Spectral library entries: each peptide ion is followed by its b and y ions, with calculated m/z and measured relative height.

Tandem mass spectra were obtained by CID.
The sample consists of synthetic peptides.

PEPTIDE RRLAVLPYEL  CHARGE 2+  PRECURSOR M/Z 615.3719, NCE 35
261.145 = 11 y(2)
298.703 = 1 b(5)++
313.210 = 1 b(2)
355.245 = 7 b(6)++
403.772 = 9 b(7)++
424.208 = 2 y(3)
485.303 = 20 b(8)++
497.331 = 2 b(4)
521.261 = 22 y(4)
537.321 = 5 y(9)++
549.825 = 100 b(9)++
596.399 = 7 b(5)
634.345 = 6 y(5)
709.483 = 17 b(6)
806.536 = 1 b(7)
969.599 = 2 b(8)
1073.635 = 2 y(9)

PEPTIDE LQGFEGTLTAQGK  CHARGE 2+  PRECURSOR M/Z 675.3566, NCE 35
204.134 = 4 y(2)
242.150 = 21 b(2)
299.171 = 8 b(3)
332.193 = 7 y(3)
403.230 = 12 y(4)
446.240 = 8 b(4)
504.278 = 25 y(5)
554.785 = 1 y(11)++
575.282 = 13 b(5)
617.362 = 13 y(6)
618.815 = 11 y(12)++
632.304 = 2 b(6)
718.409 = 7 y(7)
733.352 = 3 b(7)
775.431 = 47 y(8)
846.436 = 7 b(8)
904.473 = 39 y(9)
947.483 = 5 b(9)
1018.520 = 4 b(10)
1051.542 = 10 y(10)
1108.563 = 100 y(11)
1146.579 = 8 b(11)
1203.600 = 1 b(12)

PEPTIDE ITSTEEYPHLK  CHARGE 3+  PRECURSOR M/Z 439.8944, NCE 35
215.139 = 11 b(2)
247.658 = 2 y(4)++
329.190 = 5 y(5)++
393.711 = 1 y(6)++
458.232 = 2 y(7)++
494.309 = 9 y(4)
508.756 = 4 y(8)++
552.272 = 100 y(9)++
586.285 = 1 b(10)++
602.796 = 48 y(10)++
657.372 = 3 y(5)
661.304 = 3 b(6)
786.414 = 2 y(6)
915.457 = 1 y(7)

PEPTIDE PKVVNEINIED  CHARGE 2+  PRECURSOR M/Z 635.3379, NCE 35
226.155 = 6 b(2)
263.087 = 11 y(2)
325.223 = 5 b(3)
376.171 = 8 y(3)
390.734 = 2 b(7)++
424.292 = 13 b(4)
447.756 = 7 b(8)++
490.214 = 18 y(4)
504.298 = 19 b(9)++
538.335 = 11 b(5)
568.819 = 100 b(10)++
586.812 = 7 y(10)++
603.298 = 28 y(5)
667.377 = 17 b(6)
732.341 = 6 y(6)
780.461 = 38 b(7)
846.384 = 11 y(7)
894.504 = 36 b(8)
945.452 = 3 y(8)
1007.588 = 67 b(9)
1044.521 = 3 y(9)
1136.631 = 3 b(10)
1172.616 = 1 y(10)

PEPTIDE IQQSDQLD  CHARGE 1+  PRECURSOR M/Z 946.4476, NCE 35
370.208 = 2 b(3)
457.241 = 2 b(4)
572.267 = 14 b(5)
577.246 = 2 y(5)
700.326 = 31 b(6)
705.305 = 24 y(6)
813.410 = 100 b(7)
833.364 = 2 y(7)